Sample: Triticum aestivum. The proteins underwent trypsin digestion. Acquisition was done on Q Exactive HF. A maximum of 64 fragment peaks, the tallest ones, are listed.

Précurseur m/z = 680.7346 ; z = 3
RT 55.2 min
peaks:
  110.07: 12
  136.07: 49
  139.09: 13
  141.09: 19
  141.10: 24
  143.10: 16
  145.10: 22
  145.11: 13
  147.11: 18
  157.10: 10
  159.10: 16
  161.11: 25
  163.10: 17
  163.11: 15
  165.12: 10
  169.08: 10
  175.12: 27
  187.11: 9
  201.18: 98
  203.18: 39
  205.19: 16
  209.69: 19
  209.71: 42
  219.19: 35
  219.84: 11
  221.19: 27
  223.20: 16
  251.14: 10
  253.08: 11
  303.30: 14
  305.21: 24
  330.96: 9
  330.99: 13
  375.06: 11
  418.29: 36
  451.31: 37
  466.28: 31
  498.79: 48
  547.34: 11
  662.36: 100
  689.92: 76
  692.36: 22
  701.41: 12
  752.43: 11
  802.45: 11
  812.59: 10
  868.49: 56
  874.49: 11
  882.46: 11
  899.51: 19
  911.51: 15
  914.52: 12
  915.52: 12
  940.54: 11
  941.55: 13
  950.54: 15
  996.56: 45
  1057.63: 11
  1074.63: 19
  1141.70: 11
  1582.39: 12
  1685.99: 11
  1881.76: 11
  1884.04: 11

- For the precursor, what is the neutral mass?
  2039.182 Da, found by subtracting 1.00728 from the m/z and multiplying the difference by 3.

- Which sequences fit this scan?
  (itraq8)-LEDLRIPPTYSK(itraq8)
Estimated confidence: high

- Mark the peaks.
  imm(Y) (136.07), tag ion (305.21), b1 (418.29), y1 (451.31), b5^2 (466.28), y6^2 (498.79), b2 (547.34), b3 (662.36), y9^2 (689.92), y3 (701.41), y4 (802.45), y5 (899.51), b5-NH3 (914.52), b5-NH3 M+1 (915.52), y6 (996.56), b7 (1141.70)

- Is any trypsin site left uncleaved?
  1 in total, after R5.

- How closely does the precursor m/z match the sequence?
  The expected m/z is 680.7365, making the error -2.8 ppm.

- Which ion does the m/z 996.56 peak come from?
  Ion y6 is the peak at m/z 996.56: the last 6 residues (PPTYSK), charge 1+.

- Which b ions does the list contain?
  b1, b2, b3, b5 and b7.